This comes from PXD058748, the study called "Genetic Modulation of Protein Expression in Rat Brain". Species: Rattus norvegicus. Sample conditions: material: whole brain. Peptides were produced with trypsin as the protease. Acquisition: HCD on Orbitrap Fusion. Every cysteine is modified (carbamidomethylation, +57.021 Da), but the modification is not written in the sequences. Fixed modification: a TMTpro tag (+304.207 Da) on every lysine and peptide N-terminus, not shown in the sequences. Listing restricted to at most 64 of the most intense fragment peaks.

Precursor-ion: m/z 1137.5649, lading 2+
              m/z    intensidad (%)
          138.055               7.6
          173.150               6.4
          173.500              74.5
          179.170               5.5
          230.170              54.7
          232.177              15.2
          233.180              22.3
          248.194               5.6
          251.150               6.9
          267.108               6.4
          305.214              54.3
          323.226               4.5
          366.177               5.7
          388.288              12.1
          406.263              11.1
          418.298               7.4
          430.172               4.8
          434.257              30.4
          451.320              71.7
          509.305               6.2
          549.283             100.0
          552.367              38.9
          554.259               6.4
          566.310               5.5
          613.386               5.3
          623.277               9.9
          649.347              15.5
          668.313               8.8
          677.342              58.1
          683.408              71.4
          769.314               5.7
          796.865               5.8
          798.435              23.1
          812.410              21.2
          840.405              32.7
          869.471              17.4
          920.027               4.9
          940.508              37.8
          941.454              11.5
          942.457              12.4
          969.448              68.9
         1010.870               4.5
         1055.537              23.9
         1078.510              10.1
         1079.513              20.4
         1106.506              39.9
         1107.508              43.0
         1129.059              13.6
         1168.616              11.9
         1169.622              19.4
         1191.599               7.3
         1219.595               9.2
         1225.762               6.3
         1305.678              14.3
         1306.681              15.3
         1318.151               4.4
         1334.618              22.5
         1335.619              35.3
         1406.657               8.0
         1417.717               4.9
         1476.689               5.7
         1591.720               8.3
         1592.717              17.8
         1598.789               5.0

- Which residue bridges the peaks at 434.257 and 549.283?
  Peak-to-peak difference 115.026; matches aspartate (D), residue mass 115.027.

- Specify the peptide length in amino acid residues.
  14 residues long.

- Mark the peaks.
  y1 (451.320); y2 (552.367); y3 (683.408); y4 (798.435); y5 (869.471); y6 (940.508); y7 (1055.537); y8 (1168.616); y9 (1305.678); b1 (434.257); b2 (549.283); b3 (677.342); b4 (840.405); b5 (969.448); b6 (1106.506); b7 (1219.595); b8 (1334.618); b10 (1476.689); b11 (1591.720); a1 (406.263); a3 (649.347); a4 (812.410); a5 (941.454); a6 (1078.510); a7 (1191.599); prec-NH3²⁺ (1129.059); HL internal (251.150); EH internal (267.108); HLD internal (366.177); YEH internal (430.172); tag ion (305.214); a5 isotope (942.457); b6 isotope (1107.508); y9 isotope (1306.681); b8 isotope (1335.619)

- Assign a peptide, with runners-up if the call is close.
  {"EDQYEHLDAADMTK": 0.99}

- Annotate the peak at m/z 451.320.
  The signal at m/z 451.320 corresponds to y1, namely the last residue (K), charge 1+.

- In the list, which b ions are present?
  b1, b2, b3, b4, b5, b6, b7, b8, b10 and b11.